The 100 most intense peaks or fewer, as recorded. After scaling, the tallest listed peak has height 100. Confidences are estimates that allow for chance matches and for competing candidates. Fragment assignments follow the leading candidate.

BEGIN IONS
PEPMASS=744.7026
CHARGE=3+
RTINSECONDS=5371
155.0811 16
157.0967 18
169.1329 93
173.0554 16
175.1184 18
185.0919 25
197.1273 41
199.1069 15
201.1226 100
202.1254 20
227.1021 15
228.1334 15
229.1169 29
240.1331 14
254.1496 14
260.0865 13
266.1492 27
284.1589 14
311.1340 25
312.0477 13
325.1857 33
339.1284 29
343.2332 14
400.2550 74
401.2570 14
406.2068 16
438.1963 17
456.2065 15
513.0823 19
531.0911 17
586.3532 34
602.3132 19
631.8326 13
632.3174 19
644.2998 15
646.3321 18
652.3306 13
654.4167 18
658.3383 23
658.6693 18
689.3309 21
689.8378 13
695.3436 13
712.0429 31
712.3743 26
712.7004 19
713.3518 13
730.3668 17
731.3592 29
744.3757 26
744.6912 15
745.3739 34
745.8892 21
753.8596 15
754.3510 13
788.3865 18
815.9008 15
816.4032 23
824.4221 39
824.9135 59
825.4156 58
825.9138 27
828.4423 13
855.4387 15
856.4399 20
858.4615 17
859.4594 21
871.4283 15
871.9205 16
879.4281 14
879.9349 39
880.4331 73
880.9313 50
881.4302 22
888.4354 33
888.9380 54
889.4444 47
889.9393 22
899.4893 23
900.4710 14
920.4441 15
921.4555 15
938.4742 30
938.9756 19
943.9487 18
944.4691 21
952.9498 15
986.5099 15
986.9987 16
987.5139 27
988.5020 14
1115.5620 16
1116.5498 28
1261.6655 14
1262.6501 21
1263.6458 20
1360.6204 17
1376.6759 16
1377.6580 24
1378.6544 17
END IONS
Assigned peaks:
343.23 y3 +PVK
400.26 y4 +G
602.31 y6 +SN(deam)
731.36 y7 +E
859.46 y8 +K
987.51 y9 +Q
632.32 y11^2 +FE
1377.66 y12 +N
689.33 y12^2
824.91 y15^2 +GTI
888.94 y16^2 +Q
938.47 y17^2 +V
987.00 y18^2 +P
658.34 y18^3
173.06 b2 +GD
260.09 b3 +S
456.21 b5 +PV
1116.55 b11
815.90 b15^2
713.35 y7-H2O
1360.62 y12-NH3
816.40 y15-NH3^2
879.93 y16-H2O^2
880.43 y16-NH3^2
339.13 b4-H2O
438.20 b5-H2O
744.69 precursor^3
254.15 internal-GPV
266.15 internal-SPV-H2O
284.16 internal-SPV
325.19 internal-PVQ
401.26 y4 M+1
658.67 y18^3 M+1
689.84 y12^2 M+1
825.42 y15^2 M+1
825.91 y15^2 M+2
880.93 y16-NH3^2 M+1
881.43 y16-NH3^2 M+2
889.44 y16^2 M+1
889.94 y16^2 M+2
938.98 y17^2 M+1
1378.65 y12 M+1
Hits:
1) GDSPVQGTINFEQKESN(deam)GPVK | confident
Modifications: deamidation on N17 | Calculated mass: 2231.0706 Da | Precursor error: +6.9 ppm | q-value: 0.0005 | From protein: Superoxide dismutase [Cu-Zn] (SOD1, Q8HXQ0) | Protein positions: 11-31 | Species: Macaca mulatta | Neutral mass: 2231.086 Da | Residues the ladder does not order: G1-D2, G7-I9, S16-N17, P19-K21

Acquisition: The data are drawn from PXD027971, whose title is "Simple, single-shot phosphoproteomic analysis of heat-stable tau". The study's record names Macaca mulatta and Rattus norvegicus. Sample conditions: material: dorsolateral prefrontal cortex; time: 25.3 years of age; age group: aged; extract: heat-stable fraction, TiO2 phosphopeptide enrichment. Digestion of the proteins employed trypsin. Source instrument: Q Exactive.